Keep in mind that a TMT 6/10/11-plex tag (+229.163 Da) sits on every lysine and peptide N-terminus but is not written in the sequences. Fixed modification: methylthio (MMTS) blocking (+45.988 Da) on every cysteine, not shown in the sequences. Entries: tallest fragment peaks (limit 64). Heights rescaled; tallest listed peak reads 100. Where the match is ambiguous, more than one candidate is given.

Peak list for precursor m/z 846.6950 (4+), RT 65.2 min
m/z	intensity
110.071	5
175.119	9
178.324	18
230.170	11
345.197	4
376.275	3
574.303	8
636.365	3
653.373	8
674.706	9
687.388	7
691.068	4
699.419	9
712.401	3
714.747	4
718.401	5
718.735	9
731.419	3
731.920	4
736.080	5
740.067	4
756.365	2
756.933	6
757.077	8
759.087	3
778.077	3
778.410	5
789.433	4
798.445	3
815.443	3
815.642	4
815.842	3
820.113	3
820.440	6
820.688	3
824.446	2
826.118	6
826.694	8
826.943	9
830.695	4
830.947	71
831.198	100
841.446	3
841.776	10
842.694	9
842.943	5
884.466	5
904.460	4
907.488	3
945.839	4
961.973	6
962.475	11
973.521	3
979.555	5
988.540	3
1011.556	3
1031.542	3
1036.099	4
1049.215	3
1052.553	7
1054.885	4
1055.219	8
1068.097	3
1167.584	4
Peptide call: DTQLHLDDALRGQDDLKEQLAM(ox)VER [0.90]
Modified residues: oxidation on M22; Elemental formula: C137[13C]8H241N39[15N]2O49S; Theoretical neutral mass: 3382.7557 Da; Explained intensity: 23%; Backbone bonds with an ion: 10 of 24; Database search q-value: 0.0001; Protein match: Myosin-4 (Myh4, Q5SX39); Residues: 1656-1680; Measured neutral mass: 3382.751 Da; Residues the ladder does not order: T2-Q3, L6-D7, A9-D14, L16-E18, Q19-E24
Interpreted peaks:
whole tag	230.170
b15 2+ iso1	962.475
y1	175.119
y10-CH4SO 2+	699.419
b3	574.303
b4	687.388
b7	1052.553
b15 2+	961.973
imm. H	110.071
y18 3+ iso1	778.410
b8	1167.584
prec-CH4SO 4+	830.695
y10 2+ iso1	731.920
b1	345.197
b14 2+	904.460
y10 2+	731.419
b18 3+	841.446
y7-CH4SO	798.445
y18 3+	778.077
b5	824.446

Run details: The origin of the sample is Mus musculus. Conditions of this sample: strain: C57BL/6J; material: quadriceps muscle; extract: TiO2 phosphopeptide enrichment (acetyl-lysine flow-through); sex: male; mixed groups: young, aged, aged + Corylin, pooled reference. Digestion protease: trypsin. The mass spectrometer used for acquisition was Orbitrap Fusion Lumos.